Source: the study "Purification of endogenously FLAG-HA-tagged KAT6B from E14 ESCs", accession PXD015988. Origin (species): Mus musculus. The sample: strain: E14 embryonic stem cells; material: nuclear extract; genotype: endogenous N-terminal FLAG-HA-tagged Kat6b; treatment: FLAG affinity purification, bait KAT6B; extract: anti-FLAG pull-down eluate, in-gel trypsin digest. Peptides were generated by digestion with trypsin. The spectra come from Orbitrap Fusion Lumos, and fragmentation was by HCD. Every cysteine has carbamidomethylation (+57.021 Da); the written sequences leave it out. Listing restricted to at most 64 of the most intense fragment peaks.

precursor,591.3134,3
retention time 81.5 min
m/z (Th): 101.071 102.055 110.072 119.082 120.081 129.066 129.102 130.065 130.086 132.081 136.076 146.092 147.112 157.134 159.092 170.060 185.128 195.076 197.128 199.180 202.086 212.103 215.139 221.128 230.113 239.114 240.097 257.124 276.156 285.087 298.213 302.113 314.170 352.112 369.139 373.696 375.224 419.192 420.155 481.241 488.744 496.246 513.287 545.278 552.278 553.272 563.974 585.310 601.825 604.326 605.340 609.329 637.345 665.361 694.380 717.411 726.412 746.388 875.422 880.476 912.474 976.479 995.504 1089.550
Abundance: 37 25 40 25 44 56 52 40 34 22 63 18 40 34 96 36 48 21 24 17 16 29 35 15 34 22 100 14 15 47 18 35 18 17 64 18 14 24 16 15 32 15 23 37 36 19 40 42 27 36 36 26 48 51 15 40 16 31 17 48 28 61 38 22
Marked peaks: 147.112 = y1 | 496.246 = y4 | 609.329 = y5 | 746.388 = y6 | 373.696 = y6^2 | 875.422 = y7 | 976.479 = y8 | 488.744 = y8^2 | 1089.550 = y9 | 545.278 = y9^2 | 601.825 = y10^2 | 637.345 = y11^2 | 257.124 = b2 | 129.102 = y1-H2O | 130.086 = y1-NH3 | 912.474 = y8-CH4SO | 513.287 = y9-CH4SO^2 | 239.114 = b2-H2O | 240.097 = b2-NH3 | 369.139 = b3-NH3 | 481.241 = b4-H2O | 552.278 = b5-H2O | 553.272 = b5-NH3 | 665.361 = b6-H2O | 880.476 = b8-NH3 | 101.071 = a1 | 585.310 = prec-H2O^3 | 157.134 = int. IA-CO | 185.128 = int. IA | 197.128 = int. IT-H2O | 215.139 = int. IT | 298.213 = int. IAL | 314.170 = int. EIA | 102.055 = Imm-E | 110.072 = Imm-H
Proposed peptide: QQEIALITEHLM(ox)TTK
Certainty: confident
Precursor error: -0.1 ppm
Explained intensity: 57%
Bonds covered: 10 of 14
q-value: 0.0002
From protein: Telomere-associated protein RIF1 (Rif1, Q6PR54)
Residues: 218-232